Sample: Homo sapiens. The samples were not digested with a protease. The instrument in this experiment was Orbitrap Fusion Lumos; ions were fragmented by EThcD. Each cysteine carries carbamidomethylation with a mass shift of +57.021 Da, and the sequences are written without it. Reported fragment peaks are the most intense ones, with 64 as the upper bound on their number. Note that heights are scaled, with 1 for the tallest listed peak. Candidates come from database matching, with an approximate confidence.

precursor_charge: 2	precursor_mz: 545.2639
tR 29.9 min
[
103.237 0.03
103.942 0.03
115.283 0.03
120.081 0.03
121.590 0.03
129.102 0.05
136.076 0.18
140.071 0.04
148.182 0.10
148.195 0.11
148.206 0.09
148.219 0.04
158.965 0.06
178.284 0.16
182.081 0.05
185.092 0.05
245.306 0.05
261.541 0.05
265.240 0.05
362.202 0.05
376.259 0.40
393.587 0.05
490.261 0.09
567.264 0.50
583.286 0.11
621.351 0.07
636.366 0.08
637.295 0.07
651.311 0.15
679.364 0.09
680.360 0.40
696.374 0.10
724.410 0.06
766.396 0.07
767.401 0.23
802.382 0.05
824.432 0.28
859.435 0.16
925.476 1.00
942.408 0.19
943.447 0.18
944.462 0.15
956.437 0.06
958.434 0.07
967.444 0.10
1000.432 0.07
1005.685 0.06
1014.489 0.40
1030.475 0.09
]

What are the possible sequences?
ETYIRSGTY (secure)

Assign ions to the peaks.
c8	925.476
z5	567.264
c7	824.432
c6	767.401
immonium Y	136.076
y8-NH3	943.447
y7	859.435
z8	944.462
y5	583.286
y6	696.374
c5-H	679.364
c6-H	766.396
y1	182.081

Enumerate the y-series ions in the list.
y1, y5, y6 and y7.